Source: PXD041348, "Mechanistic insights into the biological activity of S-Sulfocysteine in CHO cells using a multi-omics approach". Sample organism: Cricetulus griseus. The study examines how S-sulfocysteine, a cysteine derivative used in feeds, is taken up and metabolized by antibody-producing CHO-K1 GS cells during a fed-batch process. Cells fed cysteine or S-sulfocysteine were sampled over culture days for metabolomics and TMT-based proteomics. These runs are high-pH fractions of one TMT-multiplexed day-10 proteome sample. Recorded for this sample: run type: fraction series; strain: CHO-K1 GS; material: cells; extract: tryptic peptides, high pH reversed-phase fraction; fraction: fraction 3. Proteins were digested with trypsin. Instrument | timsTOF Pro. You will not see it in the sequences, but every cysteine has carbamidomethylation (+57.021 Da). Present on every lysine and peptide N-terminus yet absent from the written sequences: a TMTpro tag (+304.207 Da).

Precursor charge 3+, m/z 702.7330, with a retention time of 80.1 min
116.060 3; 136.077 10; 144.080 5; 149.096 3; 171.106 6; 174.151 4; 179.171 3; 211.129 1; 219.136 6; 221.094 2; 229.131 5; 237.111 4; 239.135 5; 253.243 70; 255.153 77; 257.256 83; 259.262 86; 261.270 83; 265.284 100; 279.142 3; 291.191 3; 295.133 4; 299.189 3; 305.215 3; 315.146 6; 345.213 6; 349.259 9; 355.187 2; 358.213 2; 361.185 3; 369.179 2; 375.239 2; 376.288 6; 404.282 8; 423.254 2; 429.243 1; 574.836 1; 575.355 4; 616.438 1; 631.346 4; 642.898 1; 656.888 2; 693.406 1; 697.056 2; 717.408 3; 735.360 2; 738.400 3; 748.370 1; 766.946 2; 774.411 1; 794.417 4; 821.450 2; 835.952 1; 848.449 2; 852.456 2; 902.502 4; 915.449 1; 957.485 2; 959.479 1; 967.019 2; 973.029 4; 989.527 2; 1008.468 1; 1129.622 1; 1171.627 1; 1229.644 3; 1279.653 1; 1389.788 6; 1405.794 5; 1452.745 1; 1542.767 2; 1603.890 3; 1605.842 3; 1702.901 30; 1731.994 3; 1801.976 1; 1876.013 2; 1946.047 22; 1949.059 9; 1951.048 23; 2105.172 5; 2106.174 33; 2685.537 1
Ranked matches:
1. VPTDKYYGAQTVR (prob. 0.90)
Modifications: only the fixed ones
Chemical formula: C83[13C]14H154N20[15N]4O27
Matched intensity: 15%
Bond coverage: 9 of 12
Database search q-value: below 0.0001
Neutral mass: 2105.177 Da
Order not shown by the fragments: T3-D4, T11-R13
Ion assignments: {"Imm-Y": 136.077, "tag ion": 305.215, "y3-NH3": 358.213, "y3": 375.239, "a1": 376.288, "b1": 404.282, "b5++": 575.355, "y6": 631.346, "b6++": 656.888, "prec-NH3+++": 697.056, "b4": 717.408, "b8++": 766.946, "y7": 794.417, "y8": 957.485, "y9": 1389.788, "b9": 1603.890, "y11": 1605.842, "y12": 1702.901, "prec": 2106.174}